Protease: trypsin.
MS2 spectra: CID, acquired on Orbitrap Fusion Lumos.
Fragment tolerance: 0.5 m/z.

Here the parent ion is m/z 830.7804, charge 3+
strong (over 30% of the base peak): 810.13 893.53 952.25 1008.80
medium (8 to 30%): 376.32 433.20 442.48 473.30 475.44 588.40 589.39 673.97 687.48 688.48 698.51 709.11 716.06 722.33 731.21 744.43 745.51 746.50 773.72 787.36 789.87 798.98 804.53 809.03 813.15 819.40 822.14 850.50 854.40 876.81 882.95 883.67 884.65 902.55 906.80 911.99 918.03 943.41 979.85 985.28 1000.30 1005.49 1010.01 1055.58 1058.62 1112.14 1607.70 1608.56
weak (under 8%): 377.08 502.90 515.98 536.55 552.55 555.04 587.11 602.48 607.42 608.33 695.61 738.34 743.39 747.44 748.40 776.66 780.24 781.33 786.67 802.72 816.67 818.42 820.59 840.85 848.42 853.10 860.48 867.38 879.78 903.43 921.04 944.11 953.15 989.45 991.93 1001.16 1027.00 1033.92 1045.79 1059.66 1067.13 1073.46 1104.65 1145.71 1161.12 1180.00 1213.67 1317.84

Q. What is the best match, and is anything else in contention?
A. [TMT6plex]-QENSGPPENYDFPVVIVK[TMT6plex]
Confidence in the match: near certain
Not ruled out: none close

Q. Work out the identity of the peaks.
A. 376.32 y1, 442.48 y6++, 475.44 y2, 515.98 y7++, 588.40 y3, 589.39 y3 M+1, 687.48 y4, 731.21 b11++, 745.51 b5, 776.66 y11++, 786.67 y5, 804.53 b12++, 853.10 b13++, 883.67 y6, 884.65 y6 M+1, 952.25 b15++, 1008.80 b16++, 1067.13 y17++, 1145.71 y8, 1607.70 b12, 1608.56 b12 M+1

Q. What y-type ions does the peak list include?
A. y1, y2, y3, y4, y5, y6, y7, y8, y11 and y17.

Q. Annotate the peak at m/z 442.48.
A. At m/z 442.48: y6++, corresponding to the last 6 residues (PVVIVK), charge 2+.

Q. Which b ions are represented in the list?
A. b5, b11, b12, b13, b15 and b16.